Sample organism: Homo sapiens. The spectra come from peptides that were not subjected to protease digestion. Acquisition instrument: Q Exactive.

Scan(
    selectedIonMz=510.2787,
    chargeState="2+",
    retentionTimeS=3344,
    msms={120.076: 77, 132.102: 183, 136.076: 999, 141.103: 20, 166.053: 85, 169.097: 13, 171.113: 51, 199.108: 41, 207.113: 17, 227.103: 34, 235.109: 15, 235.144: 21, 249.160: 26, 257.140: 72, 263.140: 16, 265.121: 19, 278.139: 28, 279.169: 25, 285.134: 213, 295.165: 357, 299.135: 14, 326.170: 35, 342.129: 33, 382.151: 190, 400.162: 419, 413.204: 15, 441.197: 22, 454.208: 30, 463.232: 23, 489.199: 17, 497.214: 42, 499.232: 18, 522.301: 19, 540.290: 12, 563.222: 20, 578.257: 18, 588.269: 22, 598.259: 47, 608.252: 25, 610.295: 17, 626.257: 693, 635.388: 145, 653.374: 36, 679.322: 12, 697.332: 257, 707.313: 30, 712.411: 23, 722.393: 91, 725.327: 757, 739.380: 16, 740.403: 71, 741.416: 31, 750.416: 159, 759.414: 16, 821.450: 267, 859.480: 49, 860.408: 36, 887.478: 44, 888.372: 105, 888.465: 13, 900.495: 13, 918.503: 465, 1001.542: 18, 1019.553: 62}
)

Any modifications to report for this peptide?
No.

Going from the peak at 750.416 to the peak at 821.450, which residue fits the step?
The separation is 71.034, consistent with alanine (A) at residue mass 71.037.

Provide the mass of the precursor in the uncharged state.
1018.543 Da, found by subtracting 1.00728 from the m/z and multiplying the difference by 2.

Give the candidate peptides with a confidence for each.
TPADIRSFL [very strong, 99%]

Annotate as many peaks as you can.
132.102  y1
171.113  a2
199.108  b2
279.169  y2
522.301  y4
635.388  y5
750.416  y6
821.450  y7
888.465  b8
900.495  y8-H2O
918.503  y8
1019.553  precursor